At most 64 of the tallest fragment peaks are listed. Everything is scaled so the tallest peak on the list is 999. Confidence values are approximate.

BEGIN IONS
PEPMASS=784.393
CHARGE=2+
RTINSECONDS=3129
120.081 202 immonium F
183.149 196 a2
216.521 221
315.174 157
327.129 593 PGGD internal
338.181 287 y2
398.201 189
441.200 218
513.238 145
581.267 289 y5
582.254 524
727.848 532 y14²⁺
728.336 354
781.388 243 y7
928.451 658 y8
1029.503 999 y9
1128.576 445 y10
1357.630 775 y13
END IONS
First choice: LPGGDVTFSLGGEYR
Probability: 99%
Modified residues: none; Matched intensity: 74%; Bond coverage: 8 of 14; Precursor neutral mass: 1566.771 Da; Residues the ladder does not order: G3-D5, S9-L10, G11-E13, Y14-R15

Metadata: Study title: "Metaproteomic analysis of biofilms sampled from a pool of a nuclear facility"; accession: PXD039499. Sample details: organism: biofilm bacterial community (Sphingomonas, Caulobacter, Acidovorax); material: biofilm scraped from pool wall; setting: storage pool for radioactive materials in a nuclear facility. Protein cleavage by trypsin. Instrument of acquisition: Q Exactive HF.